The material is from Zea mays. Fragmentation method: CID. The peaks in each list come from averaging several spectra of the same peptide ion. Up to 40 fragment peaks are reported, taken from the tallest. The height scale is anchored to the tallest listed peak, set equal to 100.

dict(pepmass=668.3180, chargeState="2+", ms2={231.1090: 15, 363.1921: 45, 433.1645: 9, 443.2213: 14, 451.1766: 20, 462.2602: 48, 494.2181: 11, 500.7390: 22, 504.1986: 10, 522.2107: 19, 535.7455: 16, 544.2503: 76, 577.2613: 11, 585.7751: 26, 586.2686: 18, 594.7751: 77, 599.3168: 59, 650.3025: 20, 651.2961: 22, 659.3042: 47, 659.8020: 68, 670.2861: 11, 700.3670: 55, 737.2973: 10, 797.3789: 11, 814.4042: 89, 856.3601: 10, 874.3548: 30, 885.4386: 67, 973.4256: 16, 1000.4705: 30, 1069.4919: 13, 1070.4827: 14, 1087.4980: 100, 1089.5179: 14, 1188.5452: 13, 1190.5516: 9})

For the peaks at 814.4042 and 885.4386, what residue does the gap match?
That is a gap of 71.0344, so it matches alanine (A) (residue mass 71.0371).

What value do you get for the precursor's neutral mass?
The value is 1334.621 Da, the product of (m/z − 1.00728) and 2.

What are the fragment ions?
y3 +STR = 363.1921, y4 +V = 462.2602, y5 +H = 599.3168, y6 +T = 700.3670, y7 +N = 814.4042, y8 +A = 885.4386, y8++ = 443.2213, y9 +D = 1000.4705, y9++ = 500.7390, y10 +S = 1087.4980, y10++ = 544.2503, y11 +T = 1188.5452, y11++ = 594.7751, b4 = 451.1766, b5 +A = 522.2107, b7 +NT = 737.2973, b8 +H = 874.3548, b9 +V = 973.4256, y7-NH3 = 797.3789, y10-H2O = 1069.4919, y10-NH3 = 1070.4827, y10-NH3++ = 535.7455, y11-H2O++ = 585.7751, y11-NH3++ = 586.2686, b2-H2O = 231.1090, b4-H2O = 433.1645, b5-H2O = 504.1986, a5 = 494.2181, precursor-H2O++ = 659.3042, precursor-NH3++ = 659.8020

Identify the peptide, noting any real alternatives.
FTSDANTHVSTR
How sure: confident

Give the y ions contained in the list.
y3, y4, y5, y6, y7, y8, y9, y10 and y11.